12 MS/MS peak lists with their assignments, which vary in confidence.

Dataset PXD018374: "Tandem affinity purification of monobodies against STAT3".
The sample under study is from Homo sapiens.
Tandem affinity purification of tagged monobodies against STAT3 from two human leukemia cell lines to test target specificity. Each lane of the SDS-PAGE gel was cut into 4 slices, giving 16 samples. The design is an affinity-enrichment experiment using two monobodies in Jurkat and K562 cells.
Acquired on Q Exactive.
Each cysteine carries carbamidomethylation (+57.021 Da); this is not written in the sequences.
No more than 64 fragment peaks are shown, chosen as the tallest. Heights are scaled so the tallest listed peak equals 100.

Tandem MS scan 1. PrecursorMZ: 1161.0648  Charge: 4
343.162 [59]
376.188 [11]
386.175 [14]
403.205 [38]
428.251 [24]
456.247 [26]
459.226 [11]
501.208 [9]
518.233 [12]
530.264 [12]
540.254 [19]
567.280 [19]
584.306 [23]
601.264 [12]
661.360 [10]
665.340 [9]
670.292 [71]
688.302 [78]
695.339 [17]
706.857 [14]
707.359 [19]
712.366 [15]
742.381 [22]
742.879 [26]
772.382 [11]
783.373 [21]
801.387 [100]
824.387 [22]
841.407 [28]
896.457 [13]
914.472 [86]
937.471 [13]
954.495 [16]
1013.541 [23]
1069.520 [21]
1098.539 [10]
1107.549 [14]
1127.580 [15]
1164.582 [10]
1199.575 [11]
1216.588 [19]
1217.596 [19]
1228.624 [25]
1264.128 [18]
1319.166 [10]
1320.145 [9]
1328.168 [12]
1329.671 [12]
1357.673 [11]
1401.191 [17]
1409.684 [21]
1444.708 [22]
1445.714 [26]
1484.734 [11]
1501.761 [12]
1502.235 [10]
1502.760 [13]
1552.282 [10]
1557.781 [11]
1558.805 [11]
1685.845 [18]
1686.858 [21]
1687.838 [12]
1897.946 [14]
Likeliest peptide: no confident match

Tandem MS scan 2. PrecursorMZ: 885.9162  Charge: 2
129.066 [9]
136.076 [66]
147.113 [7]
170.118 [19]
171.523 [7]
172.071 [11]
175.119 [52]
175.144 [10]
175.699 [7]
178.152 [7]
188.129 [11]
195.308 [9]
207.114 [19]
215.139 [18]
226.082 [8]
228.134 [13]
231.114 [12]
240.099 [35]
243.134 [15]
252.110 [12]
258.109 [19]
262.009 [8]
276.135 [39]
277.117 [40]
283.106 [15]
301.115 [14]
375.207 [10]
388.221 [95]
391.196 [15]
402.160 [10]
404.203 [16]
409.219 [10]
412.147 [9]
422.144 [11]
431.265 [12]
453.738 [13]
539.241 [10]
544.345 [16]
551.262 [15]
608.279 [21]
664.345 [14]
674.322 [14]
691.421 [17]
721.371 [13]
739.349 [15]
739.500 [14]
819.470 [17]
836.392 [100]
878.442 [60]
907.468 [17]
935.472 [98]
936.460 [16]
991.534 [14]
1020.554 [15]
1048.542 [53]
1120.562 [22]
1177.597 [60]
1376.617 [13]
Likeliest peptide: unassigned

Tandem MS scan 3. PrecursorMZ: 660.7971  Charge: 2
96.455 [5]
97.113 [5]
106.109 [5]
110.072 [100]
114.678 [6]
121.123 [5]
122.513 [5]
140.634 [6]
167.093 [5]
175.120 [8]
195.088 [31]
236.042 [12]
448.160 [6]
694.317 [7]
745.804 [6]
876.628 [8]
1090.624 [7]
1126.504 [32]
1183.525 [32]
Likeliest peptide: not identified

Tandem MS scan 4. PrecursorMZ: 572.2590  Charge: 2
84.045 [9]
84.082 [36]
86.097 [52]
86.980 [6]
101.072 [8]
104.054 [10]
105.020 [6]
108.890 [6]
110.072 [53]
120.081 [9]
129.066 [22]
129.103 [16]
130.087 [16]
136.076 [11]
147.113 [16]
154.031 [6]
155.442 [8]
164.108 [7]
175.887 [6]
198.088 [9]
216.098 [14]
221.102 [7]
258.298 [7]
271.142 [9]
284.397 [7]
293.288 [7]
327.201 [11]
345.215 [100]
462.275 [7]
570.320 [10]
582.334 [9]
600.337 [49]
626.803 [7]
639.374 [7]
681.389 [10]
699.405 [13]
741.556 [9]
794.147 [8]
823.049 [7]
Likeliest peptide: AGSMVS[Phospho]SVPTK - 0.60; alternatively AGSMVSS[Phospho]VPTK - 0.40
These differ only in where the modification sits.
Peak labels (top candidate): 147.11 -> y1 | 345.22 -> y3 | 129.07 -> b2 | 216.10 -> b3 | 129.10 -> y1-H2O | 130.09 -> y1-NH3 | 327.20 -> y3-H2O | 600.34 -> y6-H3PO4 | 699.41 -> y7-H3PO4 | 198.09 -> b3-H2O | 101.07 -> a2 | 84.08 -> immonium K-NH3 | 104.05 -> immonium M

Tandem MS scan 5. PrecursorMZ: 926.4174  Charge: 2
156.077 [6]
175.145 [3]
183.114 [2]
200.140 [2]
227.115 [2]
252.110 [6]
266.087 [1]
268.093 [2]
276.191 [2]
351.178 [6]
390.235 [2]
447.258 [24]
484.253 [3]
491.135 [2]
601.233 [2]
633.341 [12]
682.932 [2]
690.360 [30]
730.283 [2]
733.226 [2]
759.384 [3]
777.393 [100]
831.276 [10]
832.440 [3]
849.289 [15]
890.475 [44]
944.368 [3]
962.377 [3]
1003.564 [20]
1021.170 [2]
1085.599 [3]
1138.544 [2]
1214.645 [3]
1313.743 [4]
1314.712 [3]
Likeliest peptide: unidentified

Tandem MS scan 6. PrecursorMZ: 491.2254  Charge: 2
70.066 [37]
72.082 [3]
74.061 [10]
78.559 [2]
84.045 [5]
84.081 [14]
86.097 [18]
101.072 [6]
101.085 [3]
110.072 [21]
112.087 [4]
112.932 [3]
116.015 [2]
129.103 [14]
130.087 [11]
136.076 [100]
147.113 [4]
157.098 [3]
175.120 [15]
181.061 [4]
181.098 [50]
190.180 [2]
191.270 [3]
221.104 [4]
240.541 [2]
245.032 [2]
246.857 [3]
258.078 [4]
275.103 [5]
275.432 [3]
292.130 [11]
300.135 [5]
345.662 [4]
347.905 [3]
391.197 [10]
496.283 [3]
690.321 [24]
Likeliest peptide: no confident match

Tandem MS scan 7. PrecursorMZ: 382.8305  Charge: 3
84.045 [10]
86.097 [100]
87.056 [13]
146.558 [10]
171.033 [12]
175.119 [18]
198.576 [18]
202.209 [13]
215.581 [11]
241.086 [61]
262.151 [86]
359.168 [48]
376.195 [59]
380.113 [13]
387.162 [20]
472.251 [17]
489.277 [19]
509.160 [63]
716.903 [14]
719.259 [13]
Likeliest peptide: none found

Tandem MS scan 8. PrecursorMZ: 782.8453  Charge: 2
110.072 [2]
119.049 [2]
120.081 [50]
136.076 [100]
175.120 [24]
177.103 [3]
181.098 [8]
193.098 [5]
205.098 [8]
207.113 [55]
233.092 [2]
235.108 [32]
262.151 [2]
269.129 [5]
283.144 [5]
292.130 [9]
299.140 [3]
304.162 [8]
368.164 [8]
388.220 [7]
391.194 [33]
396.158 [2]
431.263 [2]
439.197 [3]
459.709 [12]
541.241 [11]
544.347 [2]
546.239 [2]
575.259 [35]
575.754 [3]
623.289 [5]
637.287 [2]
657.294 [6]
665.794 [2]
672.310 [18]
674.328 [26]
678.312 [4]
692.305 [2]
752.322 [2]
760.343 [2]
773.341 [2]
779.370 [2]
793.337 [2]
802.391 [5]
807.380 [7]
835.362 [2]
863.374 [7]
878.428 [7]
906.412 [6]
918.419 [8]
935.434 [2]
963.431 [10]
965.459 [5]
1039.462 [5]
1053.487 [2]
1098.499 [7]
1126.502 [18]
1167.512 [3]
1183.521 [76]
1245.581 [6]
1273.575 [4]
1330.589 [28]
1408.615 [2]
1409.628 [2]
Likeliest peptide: not identified

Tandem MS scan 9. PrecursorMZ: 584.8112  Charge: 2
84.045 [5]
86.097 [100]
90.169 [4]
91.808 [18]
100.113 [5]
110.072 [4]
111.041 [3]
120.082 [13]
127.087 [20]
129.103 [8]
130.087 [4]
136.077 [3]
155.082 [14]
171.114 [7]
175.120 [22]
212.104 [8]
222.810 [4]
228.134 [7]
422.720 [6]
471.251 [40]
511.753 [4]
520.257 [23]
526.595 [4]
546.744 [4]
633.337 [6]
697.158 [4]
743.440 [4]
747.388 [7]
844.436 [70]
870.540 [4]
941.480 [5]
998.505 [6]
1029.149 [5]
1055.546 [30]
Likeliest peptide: LNPIIY[Phospho]SLR - 0.90
Order not shown by the fragments: I4-L8
Peak labels: 175.12 -> y1 | 844.44 -> y6 | 422.72 -> y6++ | 941.48 -> y7 | 471.25 -> y7++ | 1055.55 -> y8 | 228.13 -> b2 | 212.10 -> NP internal | 86.10 -> immonium L/I | 136.08 -> immonium Y

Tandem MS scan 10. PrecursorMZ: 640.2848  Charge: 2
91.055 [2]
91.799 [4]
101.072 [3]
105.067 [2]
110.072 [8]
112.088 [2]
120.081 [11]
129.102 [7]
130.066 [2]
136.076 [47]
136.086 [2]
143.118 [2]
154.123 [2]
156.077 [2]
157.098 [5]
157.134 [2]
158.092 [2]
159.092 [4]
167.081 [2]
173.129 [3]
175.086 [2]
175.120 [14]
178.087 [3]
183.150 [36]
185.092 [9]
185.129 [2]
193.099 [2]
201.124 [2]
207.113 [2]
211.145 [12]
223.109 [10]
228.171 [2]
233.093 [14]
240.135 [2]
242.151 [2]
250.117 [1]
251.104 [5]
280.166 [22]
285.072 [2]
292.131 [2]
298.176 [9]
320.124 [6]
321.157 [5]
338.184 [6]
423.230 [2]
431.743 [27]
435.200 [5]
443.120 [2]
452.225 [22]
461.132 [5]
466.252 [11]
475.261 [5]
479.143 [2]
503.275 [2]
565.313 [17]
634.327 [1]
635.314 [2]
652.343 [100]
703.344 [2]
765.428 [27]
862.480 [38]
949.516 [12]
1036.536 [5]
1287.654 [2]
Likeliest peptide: YS[Phospho]SPISINYR - 0.60; alternatively YSS[Phospho]PISINYR - 0.40
These differ only in where the modification sits.
Peak labels (top candidate): 175.12 -> y1 | 338.18 -> y2 | 452.23 -> y3 | 565.31 -> y4 | 652.34 -> y5 | 765.43 -> y6 | 862.48 -> y7 | 431.74 -> y7++ | 949.52 -> y8 | 475.26 -> y8++ | 158.09 -> y1-NH3 | 321.16 -> y2-NH3 | 435.20 -> y3-NH3 | 634.33 -> y5-H2O | 635.31 -> y5-NH3 | 423.23 -> y7-NH3++ | 466.25 -> y8-H2O++ | 233.09 -> b2-H3PO4 | 320.12 -> b3-H3PO4 | 157.10 -> SP-CO internal | 167.08 -> SP-H2O internal | 173.13 -> IS-CO internal | 183.15 -> PI-CO internal | 185.09 -> SP internal | 201.12 -> IS internal | 211.15 -> PI internal | 280.17 -> SPI-H2O internal | 298.18 -> SPI internal | 112.09 -> immonium R-NH3 | 136.08 -> immonium Y

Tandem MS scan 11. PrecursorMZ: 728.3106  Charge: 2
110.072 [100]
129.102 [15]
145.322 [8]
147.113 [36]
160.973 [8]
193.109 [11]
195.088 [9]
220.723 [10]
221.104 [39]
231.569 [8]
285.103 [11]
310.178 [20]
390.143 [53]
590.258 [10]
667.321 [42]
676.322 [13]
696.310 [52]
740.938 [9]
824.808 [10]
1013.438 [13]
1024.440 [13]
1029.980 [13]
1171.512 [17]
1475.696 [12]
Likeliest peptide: unassigned

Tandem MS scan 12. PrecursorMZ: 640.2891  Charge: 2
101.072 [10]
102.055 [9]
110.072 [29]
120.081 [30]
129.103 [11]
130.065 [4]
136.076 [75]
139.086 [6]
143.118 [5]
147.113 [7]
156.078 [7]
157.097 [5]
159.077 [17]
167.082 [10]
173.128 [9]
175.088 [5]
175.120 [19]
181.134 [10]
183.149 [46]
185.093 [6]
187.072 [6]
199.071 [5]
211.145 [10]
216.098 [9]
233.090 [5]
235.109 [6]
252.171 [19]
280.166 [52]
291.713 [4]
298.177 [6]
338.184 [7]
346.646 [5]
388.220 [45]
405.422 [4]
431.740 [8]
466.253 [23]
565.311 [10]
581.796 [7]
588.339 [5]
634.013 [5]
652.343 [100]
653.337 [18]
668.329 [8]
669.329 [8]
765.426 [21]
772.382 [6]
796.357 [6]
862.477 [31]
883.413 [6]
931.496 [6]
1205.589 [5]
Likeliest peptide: YSS[Phospho]PISINYR - 0.95
Order not shown by the fragments: Y1-S3, I7-N8
Peak labels: 175.12 -> y1 | 338.18 -> y2 | 565.31 -> y4 | 652.34 -> y5 | 765.43 -> y6 | 862.48 -> y7 | 431.74 -> y7++ | 931.50 -> y8-H3PO4 | 466.25 -> y8-H3PO4++ | 233.09 -> b2-H2O | 280.17 -> PIS-H2O internal | 298.18 -> PIS internal | 136.08 -> immonium Y | 653.34 -> y5 13C